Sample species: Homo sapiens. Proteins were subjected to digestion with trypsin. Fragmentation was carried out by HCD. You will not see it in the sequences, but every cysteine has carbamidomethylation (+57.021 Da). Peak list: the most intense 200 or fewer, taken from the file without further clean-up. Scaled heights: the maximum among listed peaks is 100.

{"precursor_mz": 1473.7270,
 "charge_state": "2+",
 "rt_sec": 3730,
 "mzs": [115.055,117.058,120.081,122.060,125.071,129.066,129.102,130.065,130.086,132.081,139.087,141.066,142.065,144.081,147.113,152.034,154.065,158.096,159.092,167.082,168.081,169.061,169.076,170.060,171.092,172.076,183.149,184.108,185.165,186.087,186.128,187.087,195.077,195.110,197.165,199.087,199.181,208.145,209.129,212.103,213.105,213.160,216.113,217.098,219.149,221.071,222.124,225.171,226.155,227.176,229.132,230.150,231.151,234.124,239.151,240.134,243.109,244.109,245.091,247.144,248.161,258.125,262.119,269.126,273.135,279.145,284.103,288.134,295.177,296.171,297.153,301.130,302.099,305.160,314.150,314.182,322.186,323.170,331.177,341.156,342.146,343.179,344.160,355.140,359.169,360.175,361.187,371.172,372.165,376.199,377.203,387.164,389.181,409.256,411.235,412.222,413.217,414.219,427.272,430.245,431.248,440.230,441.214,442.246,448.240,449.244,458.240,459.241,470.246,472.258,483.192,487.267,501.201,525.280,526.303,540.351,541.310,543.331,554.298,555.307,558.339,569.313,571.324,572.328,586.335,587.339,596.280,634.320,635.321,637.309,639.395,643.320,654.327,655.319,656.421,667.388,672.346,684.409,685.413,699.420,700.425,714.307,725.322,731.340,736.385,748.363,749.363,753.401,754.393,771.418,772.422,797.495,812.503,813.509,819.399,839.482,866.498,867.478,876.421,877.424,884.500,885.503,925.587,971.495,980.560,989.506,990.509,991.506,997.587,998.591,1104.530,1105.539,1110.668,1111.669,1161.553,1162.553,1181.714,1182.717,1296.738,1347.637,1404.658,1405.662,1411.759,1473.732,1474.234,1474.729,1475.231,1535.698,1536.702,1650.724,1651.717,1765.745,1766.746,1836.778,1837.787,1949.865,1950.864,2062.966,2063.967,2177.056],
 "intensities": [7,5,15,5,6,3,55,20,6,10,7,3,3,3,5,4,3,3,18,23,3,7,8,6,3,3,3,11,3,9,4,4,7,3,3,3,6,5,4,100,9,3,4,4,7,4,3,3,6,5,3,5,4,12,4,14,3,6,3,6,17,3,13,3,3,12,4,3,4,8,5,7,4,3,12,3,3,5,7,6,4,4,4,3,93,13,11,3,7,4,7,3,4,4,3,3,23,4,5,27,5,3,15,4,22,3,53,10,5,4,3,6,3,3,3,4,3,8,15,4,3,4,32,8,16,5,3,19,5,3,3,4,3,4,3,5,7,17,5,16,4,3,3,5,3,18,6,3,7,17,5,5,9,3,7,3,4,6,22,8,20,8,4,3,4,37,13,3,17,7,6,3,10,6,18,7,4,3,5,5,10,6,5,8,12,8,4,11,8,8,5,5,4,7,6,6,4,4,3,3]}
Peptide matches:
- GQKPNFVIILADDMGWGDLGANWAETK | 99%
Mods: none
Matched intensity: 55%
Protein match: Arylsulfatase G (ARSG, Q96EG1)
Position in protein: 33-59
Observed mass: 2945.439 Da
Peaks accounted for: 120.081 imm(F), 129.102 y1-H2O, 130.086 y1-NH3, 147.113 y1, 159.092 imm(W), 169.061 b2-NH3, 186.087 b2, 230.150 y2-H2O, 243.109 internal-GAN, 248.161 y2, 296.171 b3-H2O, 297.153 b3-NH3, 301.130 internal-GWG, 302.099 internal-ADD, 314.182 b3, 359.169 internal-PNF, 360.175 internal-PNF iso1, 361.187 internal-NFV, 372.165 internal-ANW, 377.203 y3, 387.164 internal-WAE, 411.235 b4, 448.240 y4, 449.244 y4 iso1, 458.240 internal-PNFV, 459.241 internal-PNFV iso1, 487.267 internal-KPNF, 525.280 b5, 571.324 internal-PNFVI, 572.328 internal-PNFVI iso1, 634.320 y5, 635.321 y5 iso1, 655.319 b6-NH3, 672.346 b6, 684.409 internal-PNFVII, 685.413 internal-PNFVII iso1, 731.340 y6-NH3, 748.363 y6, 749.363 y6 iso1, 753.401 b7-H2O, 754.393 b7-NH3, 771.418 b7, 772.422 b7 iso1, 819.399 y7, 866.498 b8-H2O, 867.478 b8-NH3, 876.421 y8, 877.424 y8 iso1, 884.500 b8, 885.503 b8 iso1, 971.495 y9-H2O, 980.560 b9-NH3, 989.506 y9, 990.509 y9 iso1, 991.506 y9 iso2, 997.587 b9, 998.591 b9 iso1, 1104.530 y10, 1105.539 y10 iso1, 1110.668 b10, 1111.669 b10 iso1, 1161.553 y11, 1162.553 y11 iso1, 1181.714 b11, 1182.717 b11 iso1, 1296.738 b12, 1347.637 y12, 1404.658 y13, 1405.662 y13 iso1, 1411.759 b13, 1473.732 parent++, 1474.234 parent++ iso1, 1474.729 parent++ iso2, 1475.231 parent++ iso3, 1535.698 y14, 1536.702 y14 iso1, 1650.724 y15, 1651.717 y15 iso1, 1765.745 y16, 1766.746 y16 iso1, 1836.778 y17, 1837.787 y17 iso1, 1949.865 y18, 1950.864 y18 iso1, 2062.966 y19, 2063.967 y19 iso1